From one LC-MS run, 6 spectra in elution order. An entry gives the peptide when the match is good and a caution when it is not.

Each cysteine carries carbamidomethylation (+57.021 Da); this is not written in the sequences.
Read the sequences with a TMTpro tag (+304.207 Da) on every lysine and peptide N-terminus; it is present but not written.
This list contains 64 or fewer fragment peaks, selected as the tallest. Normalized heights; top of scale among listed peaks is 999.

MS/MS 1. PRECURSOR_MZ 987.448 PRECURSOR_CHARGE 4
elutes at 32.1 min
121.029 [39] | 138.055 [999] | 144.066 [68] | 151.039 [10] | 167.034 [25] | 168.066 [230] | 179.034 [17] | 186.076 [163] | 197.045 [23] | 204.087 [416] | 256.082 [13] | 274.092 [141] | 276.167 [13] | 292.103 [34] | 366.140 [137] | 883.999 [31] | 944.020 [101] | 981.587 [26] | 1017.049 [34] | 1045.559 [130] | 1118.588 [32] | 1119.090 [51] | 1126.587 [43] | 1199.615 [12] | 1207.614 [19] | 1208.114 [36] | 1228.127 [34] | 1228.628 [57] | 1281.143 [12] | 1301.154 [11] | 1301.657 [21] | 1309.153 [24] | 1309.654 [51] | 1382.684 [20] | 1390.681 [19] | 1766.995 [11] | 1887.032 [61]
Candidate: KEDALN(+2262.81)ETR, 90%
Calculated mass: 3945.7592 Da
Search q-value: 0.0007
Protein match: Clusterin (CLU, P10909)
Taxon: Homo sapiens
Order not fixed by the main ion series: K1-D3, A4-E7, T8-R9
Annotated peaks: 138.06 is HexNAc fragment oxonium, 144.07 is HexNAc fragment oxonium, 168.07 is HexNAc-2H2O oxonium, 186.08 is HexNAc-H2O oxonium, 204.09 is HexNAc oxonium, 274.09 is NeuAc-H2O oxonium, 276.17 is y2, 292.10 is NeuAc oxonium, 366.14 is HexHexNAc oxonium, 944.02 is Y1 2+, 981.59 is b3, 1017.05 is Y1+Fuc 2+, 1045.56 is Y2 2+, 1118.59 is Y2+Fuc 2+, 1119.09 is Y2+Fuc 2+ iso1, 1126.59 is Y3 2+, 1207.61 is Y4 2+, 1208.11 is Y4 2+ iso1, 1887.03 is Y1

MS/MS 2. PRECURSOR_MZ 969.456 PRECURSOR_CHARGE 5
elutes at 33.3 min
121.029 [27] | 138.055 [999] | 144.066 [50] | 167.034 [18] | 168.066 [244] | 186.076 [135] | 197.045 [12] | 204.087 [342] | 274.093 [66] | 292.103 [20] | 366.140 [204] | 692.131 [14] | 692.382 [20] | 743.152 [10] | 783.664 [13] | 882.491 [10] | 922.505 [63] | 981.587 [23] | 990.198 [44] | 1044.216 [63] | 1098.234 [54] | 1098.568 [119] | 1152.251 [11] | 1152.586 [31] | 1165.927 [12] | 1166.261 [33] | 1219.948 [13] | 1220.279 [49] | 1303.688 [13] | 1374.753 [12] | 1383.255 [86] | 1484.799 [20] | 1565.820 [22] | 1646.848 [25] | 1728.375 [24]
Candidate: not identified

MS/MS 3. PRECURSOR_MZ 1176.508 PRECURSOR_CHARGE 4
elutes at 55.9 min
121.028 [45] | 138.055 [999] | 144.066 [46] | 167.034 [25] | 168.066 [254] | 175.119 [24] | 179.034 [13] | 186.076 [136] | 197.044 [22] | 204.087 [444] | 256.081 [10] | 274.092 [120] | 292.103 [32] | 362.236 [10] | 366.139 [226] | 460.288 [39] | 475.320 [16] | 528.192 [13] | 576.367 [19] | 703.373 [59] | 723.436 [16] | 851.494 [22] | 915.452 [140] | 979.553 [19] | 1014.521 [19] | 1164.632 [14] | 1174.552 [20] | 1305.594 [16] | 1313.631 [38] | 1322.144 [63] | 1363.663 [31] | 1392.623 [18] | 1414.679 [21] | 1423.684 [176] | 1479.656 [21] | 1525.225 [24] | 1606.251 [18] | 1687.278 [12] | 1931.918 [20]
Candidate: GLTFQQNASSMCVPDQDTAIR, glycosylated (about 2060 Da of glycan, composition uncertain), 90%
Annotated peaks: 138.06 is HexNAc fragment oxonium, 144.07 is HexNAc fragment oxonium, 168.07 is HexNAc-2H2O oxonium, 175.12 is y1, 186.08 is HexNAc-H2O oxonium, 204.09 is HexNAc oxonium, 274.09 is NeuAc-H2O oxonium, 292.10 is NeuAc oxonium, 362.24 is b1, 366.14 is HexHexNAc oxonium, 460.29 is y4, 475.32 is b2, 528.19 is Hex2HexNAc oxonium, 576.37 is b3, 703.37 is y6, 723.44 is b4, 851.49 is b5, 915.45 is y8, 979.55 is b6, 1014.52 is y9, 1164.63 is b8, 1174.55 is y10, 1305.59 is y11, 1322.14 is Y0 2+, 1392.62 is y12, 1423.68 is Y1 2+, 1479.66 is y13, 1525.23 is Y2 2+, 1606.25 is Y3 2+, 1687.28 is Y4 2+

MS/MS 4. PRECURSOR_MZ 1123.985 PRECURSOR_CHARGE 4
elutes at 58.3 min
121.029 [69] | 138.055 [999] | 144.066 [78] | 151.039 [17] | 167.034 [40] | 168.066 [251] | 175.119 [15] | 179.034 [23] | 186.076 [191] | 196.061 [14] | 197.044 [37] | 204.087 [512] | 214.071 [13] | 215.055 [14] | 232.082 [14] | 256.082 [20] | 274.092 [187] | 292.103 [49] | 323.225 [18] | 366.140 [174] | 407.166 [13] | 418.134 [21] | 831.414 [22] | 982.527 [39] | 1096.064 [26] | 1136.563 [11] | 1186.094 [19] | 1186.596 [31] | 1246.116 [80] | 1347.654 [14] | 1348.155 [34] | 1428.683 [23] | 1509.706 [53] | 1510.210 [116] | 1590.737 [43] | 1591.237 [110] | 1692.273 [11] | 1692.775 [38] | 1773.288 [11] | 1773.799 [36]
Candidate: no confident match

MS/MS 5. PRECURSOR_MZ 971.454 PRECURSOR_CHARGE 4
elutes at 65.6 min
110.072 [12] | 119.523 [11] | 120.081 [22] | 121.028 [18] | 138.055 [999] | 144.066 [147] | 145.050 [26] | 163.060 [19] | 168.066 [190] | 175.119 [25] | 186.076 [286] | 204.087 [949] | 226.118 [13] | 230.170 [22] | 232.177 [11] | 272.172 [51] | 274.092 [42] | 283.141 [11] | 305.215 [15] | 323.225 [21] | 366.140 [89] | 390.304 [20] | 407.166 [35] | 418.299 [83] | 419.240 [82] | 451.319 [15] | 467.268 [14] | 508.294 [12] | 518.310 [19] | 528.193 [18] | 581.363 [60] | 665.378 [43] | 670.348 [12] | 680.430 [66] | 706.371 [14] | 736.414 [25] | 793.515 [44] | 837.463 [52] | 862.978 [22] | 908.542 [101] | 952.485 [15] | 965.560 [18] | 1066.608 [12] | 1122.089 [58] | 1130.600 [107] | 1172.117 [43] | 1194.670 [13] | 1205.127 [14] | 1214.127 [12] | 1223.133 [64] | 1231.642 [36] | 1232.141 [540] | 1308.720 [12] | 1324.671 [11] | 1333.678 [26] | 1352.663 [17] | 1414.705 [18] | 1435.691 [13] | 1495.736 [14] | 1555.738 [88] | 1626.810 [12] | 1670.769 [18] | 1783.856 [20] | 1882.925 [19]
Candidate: IYVLDGTQN(+1622.58)DTAFVFPR, 90%
Calculated mass: 3881.7676 Da
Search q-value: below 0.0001
Protein match: Olfactomedin-like protein 3 (OLFML3, Q9NRN5)
Taxon: Homo sapiens
Order not fixed by the main ion series: none
Annotated peaks: 120.08 is imm(F), 138.06 is HexNAc fragment oxonium, 144.07 is HexNAc fragment oxonium, 168.07 is HexNAc-2H2O oxonium, 175.12 is y1, 186.08 is HexNAc-H2O oxonium, 204.09 is HexNAc oxonium, 272.17 is y2, 305.22 is intact tag, 366.14 is HexHexNAc oxonium, 390.30 is a1, 418.30 is b1, 419.24 is y3, 518.31 is y4, 528.19 is Hex2HexNAc oxonium, 581.36 is b2, 665.38 is y5, 680.43 is b3, 736.41 is y6, 793.52 is b4, 837.46 is y7, 908.54 is b5, 952.49 is y8, 965.56 is b6, 1066.61 is b7, 1130.60 is Y0 2+, 1194.67 is b8, 1232.14 is Y1 2+, 1308.72 is b9, 1333.68 is Y2 2+, 1352.66 is y12, 1414.71 is Y3 2+, 1495.74 is Y4 2+

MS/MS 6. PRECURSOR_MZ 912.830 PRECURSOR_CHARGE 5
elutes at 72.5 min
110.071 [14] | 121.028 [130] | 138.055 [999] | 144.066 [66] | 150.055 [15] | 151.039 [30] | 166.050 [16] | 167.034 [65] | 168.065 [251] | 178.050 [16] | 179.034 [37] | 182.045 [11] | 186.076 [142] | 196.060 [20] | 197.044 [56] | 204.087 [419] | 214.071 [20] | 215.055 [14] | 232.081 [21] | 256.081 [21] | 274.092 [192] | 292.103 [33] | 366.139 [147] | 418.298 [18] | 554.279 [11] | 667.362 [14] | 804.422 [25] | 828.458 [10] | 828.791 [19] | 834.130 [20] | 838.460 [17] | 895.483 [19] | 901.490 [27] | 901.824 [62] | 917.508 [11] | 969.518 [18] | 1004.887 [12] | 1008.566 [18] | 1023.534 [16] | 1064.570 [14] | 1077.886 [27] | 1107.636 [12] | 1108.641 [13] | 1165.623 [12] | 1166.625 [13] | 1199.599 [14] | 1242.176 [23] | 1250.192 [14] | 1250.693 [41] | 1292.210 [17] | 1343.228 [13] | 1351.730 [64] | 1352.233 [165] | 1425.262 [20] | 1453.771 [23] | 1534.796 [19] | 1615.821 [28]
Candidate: LGSFEGLVNLTFIHLQHNR carrying about 2061 Da of N-glycan of unsettled composition, 90%
Annotated peaks: 110.07 is imm(H), 138.06 is HexNAc fragment oxonium, 144.07 is HexNAc fragment oxonium, 168.07 is HexNAc-2H2O oxonium, 186.08 is HexNAc-H2O oxonium, 204.09 is HexNAc oxonium, 366.14 is HexHexNAc oxonium, 418.30 is b1, 554.28 is y4, 667.36 is y5, 804.42 is y6, 838.46 is b5, 895.48 is b6, 901.49 is Y1 3+, 901.82 is Y1 3+ iso1, 917.51 is y7, 969.52 is y16 2+, 1008.57 is b7, 1064.57 is y8, 1107.64 is b8, 1108.64 is b8 iso1, 1165.62 is y9, 1166.63 is y9 iso1, 1250.19 is Y0 2+, 1351.73 is Y1 2+, 1352.23 is Y1 2+ iso1

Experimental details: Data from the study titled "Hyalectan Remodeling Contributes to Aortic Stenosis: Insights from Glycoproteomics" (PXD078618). Taxon: Homo sapiens. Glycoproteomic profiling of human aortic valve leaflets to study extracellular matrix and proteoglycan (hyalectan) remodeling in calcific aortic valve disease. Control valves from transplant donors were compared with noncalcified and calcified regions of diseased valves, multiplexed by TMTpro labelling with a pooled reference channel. Sample conditions: material: aortic valve leaflet; extract: guanidine HCl extract, glycopeptide enriched (HILIC-Z); multiplexed groups: control valve, noncalcified and calcified regions of diseased valve, pooled reference. Proteins were subjected to digestion with trypsin. Acquired on Orbitrap Ascend with HCD.